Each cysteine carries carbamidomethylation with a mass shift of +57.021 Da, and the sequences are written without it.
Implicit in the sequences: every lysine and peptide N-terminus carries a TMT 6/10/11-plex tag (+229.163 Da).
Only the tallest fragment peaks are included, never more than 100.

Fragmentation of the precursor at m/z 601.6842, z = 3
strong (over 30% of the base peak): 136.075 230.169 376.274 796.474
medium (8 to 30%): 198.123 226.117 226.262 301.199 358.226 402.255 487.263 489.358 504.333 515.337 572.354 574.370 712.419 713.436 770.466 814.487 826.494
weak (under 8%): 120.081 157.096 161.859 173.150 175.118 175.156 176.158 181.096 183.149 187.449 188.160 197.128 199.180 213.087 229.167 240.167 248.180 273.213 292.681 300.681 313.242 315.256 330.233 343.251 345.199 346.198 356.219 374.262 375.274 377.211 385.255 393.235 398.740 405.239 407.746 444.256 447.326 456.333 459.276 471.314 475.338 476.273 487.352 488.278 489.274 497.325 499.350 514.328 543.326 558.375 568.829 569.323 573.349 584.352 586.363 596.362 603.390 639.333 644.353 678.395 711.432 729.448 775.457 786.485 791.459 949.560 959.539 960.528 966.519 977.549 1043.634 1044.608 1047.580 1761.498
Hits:
1. QELITYPQPQK (99%)
PTMs: only the fixed ones | Formula: C77[13C]8H137N17[15N]2O23 | Intensity explained: 66% | Bonds covered: 9 of 10 | From protein: RNA-binding protein 6 (RBM6, P78332) | Organism: Homo sapiens | Measured neutral mass: 1802.031 Da
Peak assignments: 136.075: imm. Y, 198.123: internal PQ-CO, 226.117: internal PQ, 230.169: intact tag, 292.681: y3-NH3++, 301.199: y3++, 330.233: a1, 356.219: internal ELI, 358.226: b1, 376.274: y1, 405.239: y5-NH3++, 459.276: a2, 487.263: b2, 504.333: y2, 572.354: a3, 584.352: y3-NH3, 711.432: y4-H2O, 712.419: y4-NH3, 713.436: b4, 729.448: y4, 786.485: a5, 796.474: b5-H2O, 814.487: b5, 826.494: y5, 959.539: b6-H2O, 960.528: b6-NH3, 977.549: b6

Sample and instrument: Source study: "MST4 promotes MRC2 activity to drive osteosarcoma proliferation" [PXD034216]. The origin of the sample is Homo sapiens. Sample conditions: strain: SaOS-2; material: osteosarcoma cells; tmt mix: MST4 overexpression and empty vector control, three replicates each. The protease here was trypsin. Instrument = Orbitrap Fusion; fragmentation = HCD.